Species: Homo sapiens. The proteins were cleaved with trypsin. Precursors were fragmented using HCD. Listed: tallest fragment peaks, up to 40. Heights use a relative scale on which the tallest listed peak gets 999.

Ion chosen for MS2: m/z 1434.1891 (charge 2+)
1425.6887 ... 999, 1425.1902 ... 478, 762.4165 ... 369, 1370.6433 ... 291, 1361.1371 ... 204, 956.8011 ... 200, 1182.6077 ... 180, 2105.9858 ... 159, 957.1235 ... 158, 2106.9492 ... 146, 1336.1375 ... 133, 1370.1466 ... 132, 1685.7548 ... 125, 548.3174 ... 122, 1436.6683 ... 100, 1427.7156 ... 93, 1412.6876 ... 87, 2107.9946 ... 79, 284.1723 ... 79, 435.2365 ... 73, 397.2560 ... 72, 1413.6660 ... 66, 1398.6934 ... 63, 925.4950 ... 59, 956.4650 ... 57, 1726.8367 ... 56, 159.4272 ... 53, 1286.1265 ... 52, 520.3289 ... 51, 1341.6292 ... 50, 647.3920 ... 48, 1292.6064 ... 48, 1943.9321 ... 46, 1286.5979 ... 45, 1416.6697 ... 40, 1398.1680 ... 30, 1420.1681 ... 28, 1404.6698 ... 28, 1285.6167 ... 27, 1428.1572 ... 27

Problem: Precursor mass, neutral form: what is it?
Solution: Computed: 2866.364 Da. Method: (m/z − 1.00728) × 2.

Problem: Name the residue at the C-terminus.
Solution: Lysine, written K.

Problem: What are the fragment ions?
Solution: 284.1723 = y2 | 397.2560 = y3 | 1182.6077 = y9 | 1398.6934 = y11 | 1726.8367 = y14 | 2105.9858 = y17 | 1285.6167 = y21++ | 1336.1375 = y22++ | 435.2365 = b4 | 548.3174 = b5 | 647.3920 = b6 | 762.4165 = b7 | 925.4950 = b8 | 1341.6292 = b12 | 1685.7548 = b15 | 1292.6064 = b22++ | 1361.1371 = b23++ | 520.3289 = a5 | 1425.1902 = parent-H2O++ | 1425.6887 = parent-NH3++ | 1286.1265 = y21++ isotope

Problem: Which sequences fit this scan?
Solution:
1) VPTHIVDYSEAEQTDEELREEIHK [0.99]

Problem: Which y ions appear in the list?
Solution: y2, y3, y9, y11, y14, y17, y21 and y22.

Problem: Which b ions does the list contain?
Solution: b4, b5, b6, b7, b8, b12, b15, b22 and b23.

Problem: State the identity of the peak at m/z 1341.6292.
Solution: Assignment for m/z 1341.6292: b12, i.e. the first 12 residues (VPTHIVDYSEAE), charge 1+.

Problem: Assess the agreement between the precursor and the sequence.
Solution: The calculated m/z is 1434.1883, so the error is +0.5 ppm.